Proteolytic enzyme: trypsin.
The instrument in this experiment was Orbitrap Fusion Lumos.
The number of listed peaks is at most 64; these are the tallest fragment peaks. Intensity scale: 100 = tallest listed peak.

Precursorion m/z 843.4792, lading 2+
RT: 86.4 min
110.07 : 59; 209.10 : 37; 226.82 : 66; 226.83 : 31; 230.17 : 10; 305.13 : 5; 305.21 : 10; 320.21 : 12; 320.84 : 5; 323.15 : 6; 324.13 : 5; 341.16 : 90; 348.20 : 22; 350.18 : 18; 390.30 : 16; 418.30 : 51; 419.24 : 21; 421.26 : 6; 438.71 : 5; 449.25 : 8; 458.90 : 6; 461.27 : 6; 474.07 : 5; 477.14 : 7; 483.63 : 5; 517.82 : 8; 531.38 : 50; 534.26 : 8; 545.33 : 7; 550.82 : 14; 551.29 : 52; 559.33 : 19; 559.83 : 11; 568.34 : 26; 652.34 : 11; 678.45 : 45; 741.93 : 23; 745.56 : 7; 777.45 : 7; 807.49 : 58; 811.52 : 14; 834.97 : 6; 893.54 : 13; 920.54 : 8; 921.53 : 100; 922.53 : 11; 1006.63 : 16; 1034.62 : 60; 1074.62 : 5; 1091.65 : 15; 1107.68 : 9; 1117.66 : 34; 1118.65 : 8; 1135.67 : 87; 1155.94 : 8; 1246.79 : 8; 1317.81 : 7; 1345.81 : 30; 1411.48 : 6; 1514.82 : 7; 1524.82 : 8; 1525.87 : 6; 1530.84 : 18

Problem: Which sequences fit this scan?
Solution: [TMTpro]-ILFENLTPLHAN
Est. probability: 99%

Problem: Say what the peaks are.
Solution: 921.53 (b5); 341.16 (y3); 1135.67 (b7); 1034.62 (b6); 110.07 (immonium H); 807.49 (b4); 551.29 (y5); 418.30 (b1); 531.38 (b2); 678.45 (b3); 209.10 (int. HA); 1117.66 (b7-H2O); 1345.81 (b9); 741.93 (b10^2); 348.20 (int. PLH); 419.24 (int. PLHA); 390.30 (a1); 893.54 (a5); 652.34 (y6); 305.21 (tag ion); 1107.68 (a7); 449.25 (int. TPLH); 534.26 (y5-NH3); 1118.65 (b7-NH3); 1317.81 (a9); 777.45 (b11^2); 834.97 (parent-NH3^2); 323.15 (y3-H2O); 324.13 (y3-NH3)

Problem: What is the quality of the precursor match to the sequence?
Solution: Theoretical m/z = 843.4809, thus error = -2.0 ppm.

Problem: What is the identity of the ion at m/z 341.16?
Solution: The identity of the m/z 341.16 peak is y3: the last 3 residues (HAN), charge 1+.

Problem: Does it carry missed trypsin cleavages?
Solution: Missed cleavages: none.

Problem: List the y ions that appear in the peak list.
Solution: y3, y5 and y6.